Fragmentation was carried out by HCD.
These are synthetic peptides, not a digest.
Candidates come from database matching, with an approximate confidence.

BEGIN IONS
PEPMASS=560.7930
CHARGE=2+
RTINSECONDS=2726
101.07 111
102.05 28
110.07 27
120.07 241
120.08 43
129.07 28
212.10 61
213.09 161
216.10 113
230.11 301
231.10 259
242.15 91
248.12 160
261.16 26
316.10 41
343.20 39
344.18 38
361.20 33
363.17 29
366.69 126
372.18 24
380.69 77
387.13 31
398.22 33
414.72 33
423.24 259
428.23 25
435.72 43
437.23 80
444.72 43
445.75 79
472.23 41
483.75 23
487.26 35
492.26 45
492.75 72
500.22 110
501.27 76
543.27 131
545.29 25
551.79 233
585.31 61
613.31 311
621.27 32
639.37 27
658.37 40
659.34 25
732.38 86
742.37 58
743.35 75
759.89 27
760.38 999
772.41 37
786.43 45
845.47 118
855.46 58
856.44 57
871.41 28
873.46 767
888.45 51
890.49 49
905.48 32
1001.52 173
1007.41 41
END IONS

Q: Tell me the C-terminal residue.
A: Threonine [T].

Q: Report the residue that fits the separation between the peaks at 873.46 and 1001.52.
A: Here the gap is 128.06, a match for glutamine (Q) with its residue mass of 128.06.

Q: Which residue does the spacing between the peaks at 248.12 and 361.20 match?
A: For a gap of 113.08, the match is leucine or isoleucine (L/I), with residue mass 113.08.

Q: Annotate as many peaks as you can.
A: 101.07: immonium Q, 102.05: y1-H2O, 110.07: immonium H, 120.07: y1, 120.08: immonium F, 216.10: b2, 230.11: y2-H2O, 231.10: y2-NH3, 242.15: internal IQ, 248.12: y2, 261.16: internal LF, 343.20: y3-H2O, 344.18: y3-NH3, 361.20: y3, 363.17: b3, 372.18: b6-NH3 2+, 380.69: b6 2+, 398.22: internal FHL, 428.23: b7-H2O 2+, 437.23: b7 2+, 472.23: a4, 492.26: b8-H2O 2+, 492.75: b8-NH3 2+, 500.22: b4, 501.27: b8 2+, 545.29: internal FHLF, 551.79: precursor-H2O 2+, 585.31: a5, 613.31: b5, 732.38: a6, 742.37: b6-H2O, 743.35: b6-NH3, 760.38: b6, 845.47: a7, 855.46: b7-H2O, 856.44: b7-NH3, 873.46: b7, 1001.52: b8

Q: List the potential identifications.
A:
- TNFHLFIQT, firm, 99%

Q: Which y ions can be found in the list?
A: y1, y2 and y3.

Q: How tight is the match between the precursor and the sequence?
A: The theoretical m/z is 560.7929, which gives an error of +0.1 ppm.

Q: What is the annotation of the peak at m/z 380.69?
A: Assignment for m/z 380.69: b6 2+, i.e. the first 6 residues (TNFHLF), charge 2+.